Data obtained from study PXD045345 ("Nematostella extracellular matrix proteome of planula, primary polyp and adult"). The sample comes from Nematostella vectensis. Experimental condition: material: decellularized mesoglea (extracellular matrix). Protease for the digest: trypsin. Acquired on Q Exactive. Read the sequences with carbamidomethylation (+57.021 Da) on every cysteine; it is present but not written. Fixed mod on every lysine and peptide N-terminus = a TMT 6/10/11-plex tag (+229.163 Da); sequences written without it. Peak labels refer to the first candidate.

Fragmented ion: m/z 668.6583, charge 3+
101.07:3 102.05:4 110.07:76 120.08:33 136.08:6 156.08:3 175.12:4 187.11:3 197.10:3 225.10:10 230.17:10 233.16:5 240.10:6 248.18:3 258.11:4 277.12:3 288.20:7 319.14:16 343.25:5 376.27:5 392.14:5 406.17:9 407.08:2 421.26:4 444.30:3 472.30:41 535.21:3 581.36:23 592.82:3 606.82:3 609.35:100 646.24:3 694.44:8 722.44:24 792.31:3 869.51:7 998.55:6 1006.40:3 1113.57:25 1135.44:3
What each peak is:
609.35: b3
110.07: H immonium
472.30: b2
120.08: F immonium
1113.57: b7
722.44: b4
581.36: a3
319.14: y2
225.10: int SH
230.17: intact tag
406.17: y3
694.44: a4
869.51: b5
998.55: b6
136.08: Y immonium
240.10: int EQ-H2O
392.14: int FED
343.25: b1
102.05: E immonium
258.11: int EQ
1006.40: y8
792.31: y6
444.30: a2
646.24: y5-NH3
535.21: y4
197.10: int SH-CO
606.82: b8++
277.12: int FE
1135.44: y9
101.07: Q immonium
Sequences that fit:
1) LEHLFEDVEQESHY, probability 0.99
Chemical formula: C87[13C]4H131N20[15N]O30
Mass error: +2.8 ppm
Matched intensity: 92%
Stretches of unproven order: E9-Q10, H13-Y14